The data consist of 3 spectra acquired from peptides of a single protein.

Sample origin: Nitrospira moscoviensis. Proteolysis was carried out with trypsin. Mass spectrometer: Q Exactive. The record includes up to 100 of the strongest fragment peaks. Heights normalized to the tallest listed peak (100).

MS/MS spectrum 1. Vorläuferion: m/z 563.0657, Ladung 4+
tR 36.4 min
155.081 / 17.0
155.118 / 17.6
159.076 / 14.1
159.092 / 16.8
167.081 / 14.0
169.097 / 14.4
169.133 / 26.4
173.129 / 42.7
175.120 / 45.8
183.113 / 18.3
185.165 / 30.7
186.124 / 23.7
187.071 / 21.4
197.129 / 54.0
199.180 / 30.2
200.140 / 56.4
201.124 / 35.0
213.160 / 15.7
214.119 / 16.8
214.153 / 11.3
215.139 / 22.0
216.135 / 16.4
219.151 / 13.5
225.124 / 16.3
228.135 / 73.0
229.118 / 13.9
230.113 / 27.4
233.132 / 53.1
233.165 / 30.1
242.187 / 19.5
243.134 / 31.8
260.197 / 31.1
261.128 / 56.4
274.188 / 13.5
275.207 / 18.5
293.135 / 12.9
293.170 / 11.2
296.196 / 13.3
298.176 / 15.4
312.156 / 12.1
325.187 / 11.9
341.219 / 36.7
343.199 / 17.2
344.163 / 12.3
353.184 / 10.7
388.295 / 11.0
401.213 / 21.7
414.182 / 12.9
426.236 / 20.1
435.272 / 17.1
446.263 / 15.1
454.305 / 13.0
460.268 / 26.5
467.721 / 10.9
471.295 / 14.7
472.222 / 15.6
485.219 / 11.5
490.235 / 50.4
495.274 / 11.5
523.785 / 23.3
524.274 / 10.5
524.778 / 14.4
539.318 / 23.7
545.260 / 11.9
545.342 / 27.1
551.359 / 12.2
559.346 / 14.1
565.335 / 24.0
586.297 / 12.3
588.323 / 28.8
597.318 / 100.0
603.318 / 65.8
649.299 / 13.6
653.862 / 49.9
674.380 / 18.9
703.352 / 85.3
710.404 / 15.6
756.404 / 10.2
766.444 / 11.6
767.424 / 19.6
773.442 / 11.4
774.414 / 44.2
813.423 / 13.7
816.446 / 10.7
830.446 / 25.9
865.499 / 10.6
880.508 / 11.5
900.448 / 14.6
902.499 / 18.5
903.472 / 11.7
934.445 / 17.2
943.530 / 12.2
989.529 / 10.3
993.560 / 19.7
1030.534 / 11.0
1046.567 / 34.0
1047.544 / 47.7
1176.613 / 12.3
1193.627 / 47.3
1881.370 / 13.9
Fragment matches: {"260.197": "y2+", "545.342": "y4+", "774.414": "y6+", "495.274": "y8++", "1046.567": "y9+", "523.785": "y9++", "1193.627": "y10+", "597.318": "y10++", "653.862": "y11++", "710.404": "y12++", "767.424": "y13++", "880.508": "y15++", "261.128": "b2+", "490.235": "b4+", "603.318": "b5+", "830.446": "b7+", "943.530": "b8+", "242.187": "y2-H2O+", "756.404": "y6-H2O+", "1176.613": "y10-NH3+", "197.129": "b2-CH4SO+", "298.176": "b3-CH4SO+", "344.163": "b3-H2O+", "426.236": "b4-CH4SO+", "472.222": "b4-H2O+", "539.318": "b5-CH4SO+", "586.297": "b5-NH3+", "766.444": "b7-CH4SO+", "813.423": "b7-NH3+", "233.132": "a2+", "325.187": "int LTQ-H2O", "341.219": "int LLN", "343.199": "int LTQ", "454.305": "int LLNL"}
Interpretation: M(ox)LTQLLNLIFGSKNDREIK
ID confidence: confident
Close rivals: none close

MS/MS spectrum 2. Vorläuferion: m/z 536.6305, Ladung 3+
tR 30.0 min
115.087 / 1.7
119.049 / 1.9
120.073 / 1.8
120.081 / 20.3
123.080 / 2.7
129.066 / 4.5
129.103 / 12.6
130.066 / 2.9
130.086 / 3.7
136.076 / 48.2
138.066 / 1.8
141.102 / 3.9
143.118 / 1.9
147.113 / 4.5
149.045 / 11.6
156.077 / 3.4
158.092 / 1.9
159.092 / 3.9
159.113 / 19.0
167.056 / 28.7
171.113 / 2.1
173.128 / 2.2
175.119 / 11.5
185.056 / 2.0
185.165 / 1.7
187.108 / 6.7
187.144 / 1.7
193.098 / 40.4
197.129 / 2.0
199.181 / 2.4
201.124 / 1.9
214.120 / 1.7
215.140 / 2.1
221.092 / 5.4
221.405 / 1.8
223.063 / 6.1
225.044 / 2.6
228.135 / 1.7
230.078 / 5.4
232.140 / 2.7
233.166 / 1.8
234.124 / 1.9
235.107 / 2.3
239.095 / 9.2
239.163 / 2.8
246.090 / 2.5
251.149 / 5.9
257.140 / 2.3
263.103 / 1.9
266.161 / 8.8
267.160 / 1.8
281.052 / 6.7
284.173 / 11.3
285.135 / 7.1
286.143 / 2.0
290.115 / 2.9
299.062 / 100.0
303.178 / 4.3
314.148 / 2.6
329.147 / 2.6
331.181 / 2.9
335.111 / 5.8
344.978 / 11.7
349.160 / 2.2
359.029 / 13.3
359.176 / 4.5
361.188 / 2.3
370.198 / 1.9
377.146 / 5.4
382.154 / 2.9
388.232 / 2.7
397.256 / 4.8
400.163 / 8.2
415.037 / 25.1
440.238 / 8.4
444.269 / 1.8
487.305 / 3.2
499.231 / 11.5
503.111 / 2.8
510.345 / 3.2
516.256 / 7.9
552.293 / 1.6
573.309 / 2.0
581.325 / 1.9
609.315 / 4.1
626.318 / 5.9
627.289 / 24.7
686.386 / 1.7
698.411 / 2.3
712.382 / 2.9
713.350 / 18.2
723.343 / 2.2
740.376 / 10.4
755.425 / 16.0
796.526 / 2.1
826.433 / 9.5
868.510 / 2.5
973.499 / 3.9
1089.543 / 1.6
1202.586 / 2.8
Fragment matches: {"147.113": "y1+", "284.173": "y2+", "397.256": "y3+", "510.345": "y4+", "698.411": "y6+", "755.425": "y7+", "868.510": "y8+", "285.135": "b2+", "400.163": "b3+", "499.231": "b4+", "627.289": "b5+", "314.148": "b5++", "740.376": "b6+", "129.103": "y1-H2O+", "130.086": "y1-NH3+", "266.161": "y2-H2O+", "382.154": "b3-H2O+", "723.343": "b6-NH3+", "257.140": "a2+", "712.382": "a6+", "120.081": "imm F"}
Interpretation: HFDVQLIGGMILHK
ID confidence: confident
Close rivals: none close
Likely also present: GYSVNDFLSWHQR (3+, m/z 536.92): y1+ 175.119, b2+ 221.092, y2+ 303.178, y3+ 440.238, y4+ 626.318, y5+ 713.350, y6+ 826.433, y7+ 973.499

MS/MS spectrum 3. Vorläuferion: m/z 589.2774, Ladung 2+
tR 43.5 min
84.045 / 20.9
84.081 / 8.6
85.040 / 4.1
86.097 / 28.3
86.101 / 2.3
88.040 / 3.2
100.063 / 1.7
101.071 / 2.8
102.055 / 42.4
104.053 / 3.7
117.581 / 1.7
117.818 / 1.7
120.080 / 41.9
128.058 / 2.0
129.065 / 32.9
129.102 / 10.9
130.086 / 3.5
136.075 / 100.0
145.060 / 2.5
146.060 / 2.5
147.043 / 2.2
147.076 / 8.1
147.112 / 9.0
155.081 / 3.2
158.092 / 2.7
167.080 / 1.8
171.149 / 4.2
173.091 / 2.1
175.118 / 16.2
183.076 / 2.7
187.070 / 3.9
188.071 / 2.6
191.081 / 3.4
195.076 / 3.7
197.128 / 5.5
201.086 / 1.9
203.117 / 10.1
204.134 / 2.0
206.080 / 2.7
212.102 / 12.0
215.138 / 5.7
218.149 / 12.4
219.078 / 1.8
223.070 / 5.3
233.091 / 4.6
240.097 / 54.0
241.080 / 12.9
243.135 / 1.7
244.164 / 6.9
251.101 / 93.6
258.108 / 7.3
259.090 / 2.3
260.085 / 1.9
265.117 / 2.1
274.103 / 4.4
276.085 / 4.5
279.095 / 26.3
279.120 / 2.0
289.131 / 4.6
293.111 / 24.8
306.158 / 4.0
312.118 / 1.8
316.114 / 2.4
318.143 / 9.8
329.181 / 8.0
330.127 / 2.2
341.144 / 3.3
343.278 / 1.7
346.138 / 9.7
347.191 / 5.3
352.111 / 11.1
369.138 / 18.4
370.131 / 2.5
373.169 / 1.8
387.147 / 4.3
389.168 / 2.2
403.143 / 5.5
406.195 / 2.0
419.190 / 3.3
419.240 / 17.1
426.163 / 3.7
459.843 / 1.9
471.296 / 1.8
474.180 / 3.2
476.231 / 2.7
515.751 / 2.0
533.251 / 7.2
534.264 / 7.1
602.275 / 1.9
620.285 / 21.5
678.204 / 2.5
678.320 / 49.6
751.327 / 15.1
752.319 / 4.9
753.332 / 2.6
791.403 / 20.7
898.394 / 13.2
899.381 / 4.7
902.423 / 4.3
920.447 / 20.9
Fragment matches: {"175.118": "y1+", "306.158": "y2+", "419.240": "y3+", "534.264": "y4+", "678.320": "y6+", "791.403": "y7+", "920.447": "y8+", "258.108": "b2+", "387.147": "b3+", "158.092": "y1-NH3+", "289.131": "y2-NH3+", "515.751": "y9-H2O++", "240.097": "b2-H2O+", "241.080": "b2-NH3+", "369.138": "b3-H2O+", "102.055": "a1+", "260.085": "int GSD", "373.169": "int LGSD", "84.045": "imm E-H2O", "86.097": "imm L/I", "88.040": "imm D", "101.071": "imm Q", "104.053": "imm M"}
Interpretation: EQELGSDLMR
ID confidence: confident
Close rivals: none close
Likely also present: DYFMSGEEAK (2+, m/z 588.75): y1+ 147.112, y2+ 218.149, b2+ 279.095, y3+ 347.191, b3+ 426.163, y4+ 476.231, y5+ 533.251, y6+ 620.285, y7+ 751.327, y8+ 898.394

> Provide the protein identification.
Protein translocase subunit SecA (secA, A0A0K2G7Q5).

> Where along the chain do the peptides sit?
MLTQLLNLIFGSKNDREIK (1-19), HFDVQLIGGMILHK (83-96), EQELGSDLMR (762-771).

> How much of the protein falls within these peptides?
43/907 residues (5%).